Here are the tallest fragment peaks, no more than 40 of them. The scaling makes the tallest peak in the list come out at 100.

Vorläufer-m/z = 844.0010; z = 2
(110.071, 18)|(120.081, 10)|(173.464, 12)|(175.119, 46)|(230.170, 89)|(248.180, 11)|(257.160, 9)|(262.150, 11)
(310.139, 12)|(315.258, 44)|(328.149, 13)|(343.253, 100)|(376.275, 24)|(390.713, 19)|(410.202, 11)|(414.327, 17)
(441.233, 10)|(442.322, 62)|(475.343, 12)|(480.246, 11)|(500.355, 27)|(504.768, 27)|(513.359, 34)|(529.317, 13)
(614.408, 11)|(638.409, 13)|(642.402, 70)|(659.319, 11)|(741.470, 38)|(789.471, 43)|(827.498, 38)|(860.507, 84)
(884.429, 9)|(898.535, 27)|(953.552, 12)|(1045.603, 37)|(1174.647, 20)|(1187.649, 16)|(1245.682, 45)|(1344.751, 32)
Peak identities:
mz,ion
175.119,y1+ +R
500.355,y4+ +LIV
827.498,y7+ +PTE
898.535,y8+ +A
1045.603,y9+ +F
1174.647,y10+ +E
1245.682,y11+ +A
1344.751,y12+ +V
343.253,b1+ +(+229.16)-L
442.322,b2+ +V
513.359,b3+ +A
642.402,b4+ +E
789.471,b5+ +F
860.507,b6+ +A
1187.649,b9+ +PTE
257.160,y2-NH3+
315.258,a1+
414.327,a2+
614.408,a4+
310.139,int. PTE-H2O
328.149,int. PTE
441.233,int. PTEL
120.081,Imm-F
230.170,tag ion
Peptide: (+229.16)-LVAEFAPTELIVR (prob. 99%)
PTMs: a TMT 6/10/11-plex tag on the N-terminus
Molecular formula: C76[13C]4H132N17[15N]O21
Monoisotopic mass: 1685.9919 Da
Share of listed intensity explained: 78%
Bonds covered: 8 of 12
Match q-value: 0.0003
Protein: Bola-like protein (CTHT_0039840, G0S8P2)

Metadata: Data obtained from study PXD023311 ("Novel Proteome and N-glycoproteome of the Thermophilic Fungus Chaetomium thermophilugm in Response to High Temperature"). Taxon: Thermochaetoides thermophila. Sample conditions: strain: CGMCC 3.17990; material: mycelium; medium: CCM medium; time: 3 days growth; temperature: 30, 50 and 55 °C mixed in one TMT set; fraction: 11. The sample was digested using trypsin. Fragmentation: HCD; instrument: Q Exactive Plus.